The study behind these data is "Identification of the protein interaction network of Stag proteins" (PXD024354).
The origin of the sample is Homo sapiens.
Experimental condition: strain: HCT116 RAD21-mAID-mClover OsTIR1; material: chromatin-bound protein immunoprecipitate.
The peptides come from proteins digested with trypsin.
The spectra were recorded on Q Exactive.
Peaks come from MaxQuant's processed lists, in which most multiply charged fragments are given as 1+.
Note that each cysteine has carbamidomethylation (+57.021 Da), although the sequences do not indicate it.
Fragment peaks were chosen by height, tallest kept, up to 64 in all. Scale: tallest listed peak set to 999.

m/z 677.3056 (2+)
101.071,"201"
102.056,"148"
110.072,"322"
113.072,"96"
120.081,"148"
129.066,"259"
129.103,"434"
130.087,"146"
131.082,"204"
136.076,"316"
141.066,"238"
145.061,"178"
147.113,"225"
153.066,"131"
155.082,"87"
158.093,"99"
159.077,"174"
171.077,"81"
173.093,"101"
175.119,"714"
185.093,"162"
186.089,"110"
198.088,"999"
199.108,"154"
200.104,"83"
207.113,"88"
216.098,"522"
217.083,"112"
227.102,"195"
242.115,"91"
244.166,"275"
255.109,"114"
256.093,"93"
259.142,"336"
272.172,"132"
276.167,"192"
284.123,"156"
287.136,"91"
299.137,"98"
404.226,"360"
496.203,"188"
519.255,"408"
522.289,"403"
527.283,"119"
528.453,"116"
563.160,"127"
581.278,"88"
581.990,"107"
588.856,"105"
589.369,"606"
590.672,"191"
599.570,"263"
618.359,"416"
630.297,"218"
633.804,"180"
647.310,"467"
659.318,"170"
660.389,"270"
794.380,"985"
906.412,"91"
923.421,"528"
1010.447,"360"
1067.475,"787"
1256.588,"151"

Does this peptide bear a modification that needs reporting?
No, there is none to report.

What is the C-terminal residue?
R = arginine.

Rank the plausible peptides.
ASGAGSEFQDQTR (prob. 99%)

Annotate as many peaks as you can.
{"y(1)": 175.119, "y(2)": 276.167, "y(3)": 404.226, "y(4)": 519.255, "y(5)": 647.310, "y(6)": 794.380, "y(7)": 923.421, "y(8)": 1010.447, "y(9)": 1067.475, "b(2)": 159.077, "b(3)": 216.098, "b(4)": 287.136, "y(1)-NH3": 158.093, "y(2)-NH3": 259.142, "b(2)-H2O": 141.066, "b(3)-H2O": 198.088, "a(2)": 131.082, "internal GA": 129.066, "internal SG": 145.061, "internal GAG": 186.089, "internal SE": 217.083, "imm Q": 101.071, "imm E": 102.056, "imm F": 120.081}

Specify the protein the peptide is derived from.
Nucleolar MIF4G domain-containing protein 1 (NOM1, Q5C9Z4), residues 532 to 544.

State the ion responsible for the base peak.
The identity of the m/z 198.088 peak is b(3)-H2O: the first 3 residues (ASG), charge 1+ after loss of water.

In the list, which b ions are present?
b2, b3 and b4.